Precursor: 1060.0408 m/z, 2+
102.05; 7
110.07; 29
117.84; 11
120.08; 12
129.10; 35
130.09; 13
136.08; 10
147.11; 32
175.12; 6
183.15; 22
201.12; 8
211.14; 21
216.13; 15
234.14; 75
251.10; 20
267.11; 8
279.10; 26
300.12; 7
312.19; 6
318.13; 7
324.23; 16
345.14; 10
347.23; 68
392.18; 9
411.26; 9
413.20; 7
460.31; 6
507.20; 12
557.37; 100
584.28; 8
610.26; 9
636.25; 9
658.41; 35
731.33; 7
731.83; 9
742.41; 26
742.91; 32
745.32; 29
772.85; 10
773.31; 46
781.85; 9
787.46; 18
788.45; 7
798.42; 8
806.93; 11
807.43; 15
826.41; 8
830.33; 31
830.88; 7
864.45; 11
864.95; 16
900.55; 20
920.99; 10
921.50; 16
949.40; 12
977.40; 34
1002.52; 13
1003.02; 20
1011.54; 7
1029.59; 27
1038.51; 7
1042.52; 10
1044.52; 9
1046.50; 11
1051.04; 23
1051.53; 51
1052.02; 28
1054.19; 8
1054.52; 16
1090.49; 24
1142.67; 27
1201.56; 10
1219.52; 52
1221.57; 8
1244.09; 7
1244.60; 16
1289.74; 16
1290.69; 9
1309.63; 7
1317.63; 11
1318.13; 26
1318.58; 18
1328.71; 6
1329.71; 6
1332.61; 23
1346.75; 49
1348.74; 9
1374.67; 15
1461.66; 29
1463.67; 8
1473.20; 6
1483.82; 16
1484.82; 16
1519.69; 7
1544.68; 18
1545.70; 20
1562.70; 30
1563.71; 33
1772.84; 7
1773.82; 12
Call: DYLDEHGFLEIETPILSK (0.90)
Calculated monoisotopic mass: 2118.0521 Da
Mass error: +7.0 ppm
Intensity explained: 77%
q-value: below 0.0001
Protein: Aspartate--tRNA(Asp/Asn) ligase (aspS, B2UKU7)
Peak annotations:
147.11  y1
234.14  y2
347.23  y3
460.31  y4
557.37  y5
658.41  y6
787.46  y7
900.55  y8
1029.59  y9
1142.67  y10
1289.74  y11
1346.75  y12
1483.82  y13
742.41  y13++
806.93  y14++
864.45  y15++
920.99  y16++
1002.52  y17++
279.10  b2
392.18  b3
507.20  b4
636.25  b5
773.31  b6
830.33  b7
977.40  b8
1090.49  b9
1219.52  b10
610.26  b10++
1332.61  b11
1461.66  b12
731.33  b12++
1562.70  b13
781.85  b13++
1772.84  b15
129.10  y1-H2O
130.09  y1-NH3
216.13  y2-H2O
798.42  y14-NH3++
1544.68  b13-H2O
772.85  b13-H2O++
251.10  a2
745.32  a6
949.40  a8
1051.53  parent-NH3++
183.15  int PI-CO
201.12  int LS
211.14  int PI
267.11  int EH
312.19  int TPI
324.23  int PIL
411.26  int PILS
102.05  imm E
110.07  imm H
120.08  imm F
136.08  imm Y
731.83  b12++ M+1
742.91  y13++ M+1
807.43  y14++ M+1
864.95  y15++ M+1
1003.02  y17++ M+1
1484.82  y13 M+1
1563.71  b13 M+1

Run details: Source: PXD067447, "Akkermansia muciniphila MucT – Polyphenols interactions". organism=Akkermansia muciniphila ATCC BAA-835. The sample: strain: MucT (ATCC BAA-835); material: cells; medium: basal medium; treatment: vehicle control; time: 21 h. The proteins had been digested by trypsin. Spectra from Orbitrap Exploris 480, fragmentation method HCD.